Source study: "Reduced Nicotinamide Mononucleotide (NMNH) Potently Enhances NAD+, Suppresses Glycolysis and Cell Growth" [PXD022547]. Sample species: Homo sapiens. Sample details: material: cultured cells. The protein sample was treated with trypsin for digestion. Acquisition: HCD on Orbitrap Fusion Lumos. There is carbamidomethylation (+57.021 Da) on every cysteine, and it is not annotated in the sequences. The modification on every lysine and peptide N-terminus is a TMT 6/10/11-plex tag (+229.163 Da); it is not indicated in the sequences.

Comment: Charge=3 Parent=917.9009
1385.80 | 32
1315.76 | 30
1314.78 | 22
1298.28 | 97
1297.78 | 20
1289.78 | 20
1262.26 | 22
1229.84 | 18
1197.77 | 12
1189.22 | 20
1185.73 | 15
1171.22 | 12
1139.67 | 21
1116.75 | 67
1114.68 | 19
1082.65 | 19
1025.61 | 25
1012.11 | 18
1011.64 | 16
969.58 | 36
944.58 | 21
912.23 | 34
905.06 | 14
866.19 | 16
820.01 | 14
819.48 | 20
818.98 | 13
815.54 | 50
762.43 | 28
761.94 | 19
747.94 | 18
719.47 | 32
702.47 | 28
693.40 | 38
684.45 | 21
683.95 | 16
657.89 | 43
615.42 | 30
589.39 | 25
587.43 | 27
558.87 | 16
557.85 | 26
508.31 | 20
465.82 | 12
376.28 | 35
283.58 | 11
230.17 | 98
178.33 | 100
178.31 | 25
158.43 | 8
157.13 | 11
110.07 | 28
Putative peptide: KLDEAVAEAHLGKLNVK - almost certain, 99%
PTMs: only the fixed ones | Precursor mass error: -0.8 ppm | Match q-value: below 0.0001 | Species: Homo sapiens | Precursor neutral mass: 2750.681 Da | Residues whose order the peaks leave open: L2-D3, G12-K13, N15-V16
Peak assignments: 110.07 -> imm(H) | 230.17 -> intact tag | 376.28 -> y1+ | 508.31 -> b5++ | 557.85 -> b6++ | 558.87 -> y6++ | 587.43 -> b1+ | 589.39 -> y3+ | 615.42 -> y7++ | 657.89 -> b8++ | 683.95 -> y8++ | 684.45 -> y8++ M+1 | 693.40 -> b9++ | 702.47 -> y4+ | 719.47 -> y9++ | 761.94 -> b10++ | 762.43 -> b10++ M+1 | 815.54 -> b3+ | 912.23 -> precursor-NH3+++ | 944.58 -> b4+ | 1025.61 -> b13++ | 1114.68 -> b6+ | 1116.75 -> y6+ | 1185.73 -> b7+ | 1229.84 -> y7+ | 1314.78 -> b8+ | 1385.80 -> b9+